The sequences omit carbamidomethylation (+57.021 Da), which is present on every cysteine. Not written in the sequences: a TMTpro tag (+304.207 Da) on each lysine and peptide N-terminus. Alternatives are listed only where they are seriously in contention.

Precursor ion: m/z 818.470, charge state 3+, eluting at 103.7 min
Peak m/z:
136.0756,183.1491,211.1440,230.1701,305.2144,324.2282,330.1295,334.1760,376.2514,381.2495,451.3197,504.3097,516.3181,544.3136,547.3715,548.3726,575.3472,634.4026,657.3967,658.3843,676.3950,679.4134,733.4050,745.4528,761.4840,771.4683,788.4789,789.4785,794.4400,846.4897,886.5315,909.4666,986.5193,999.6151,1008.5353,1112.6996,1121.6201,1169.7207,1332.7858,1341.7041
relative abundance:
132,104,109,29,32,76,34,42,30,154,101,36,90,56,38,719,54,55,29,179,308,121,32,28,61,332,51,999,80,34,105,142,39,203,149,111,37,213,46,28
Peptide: AQATIPLLGYIVDDMPK
Probability correct: 0.99
Mods: only the fixed ones
Elemental formula: C100[13C]14H187N21[15N]4O31S
Theoretical neutral mass: 2452.3897 Da
Share of listed intensity explained: 92%
Bond coverage: 16 of 16
Source protein: FYVE, RhoGEF and PH domain-containing protein 4 (Fgd4, O88387)
Location: 685-701
Neutral mass: 2452.388 Da
Peak labels: 789.48 [b5], 548.37 [y2], 771.47 [b5-H2O], 676.40 [b4], 1169.72 [b9], 999.62 [b7], 658.38 [b4-H2O], 381.25 [internal PLLG], 1008.54 [y6], 909.47 [y5], 136.08 [imm. Y], 679.41 [y3], 1112.70 [b8], 211.14 [internal IP], 886.53 [b6], 183.15 [internal IP-CO], 451.32 [y1], 794.44 [y4], 324.23 [internal IPL], 761.48 [a5], 544.31 [internal PLLGY], 575.35 [b3], 1332.79 [b10], 334.18 [internal LGY], 1121.62 [y7], 504.31 [b2], 330.13 [internal VDD], 305.21 [tag ion], 376.25 [b1], 657.40 [internal PLLGYI], 1341.70 [y9]

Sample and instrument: Species of origin: Rattus norvegicus. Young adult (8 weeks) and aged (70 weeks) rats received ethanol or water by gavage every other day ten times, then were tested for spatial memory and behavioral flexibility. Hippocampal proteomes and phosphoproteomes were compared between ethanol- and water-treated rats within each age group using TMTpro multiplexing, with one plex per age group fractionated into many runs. Experimental condition: material: hippocampus; time: young adult (8 weeks old at start); tmt mix: ethanol gavage and water gavage rats; fraction: 12. Enzyme: trypsin. The mass spectrometer used for acquisition was Q Exactive HF.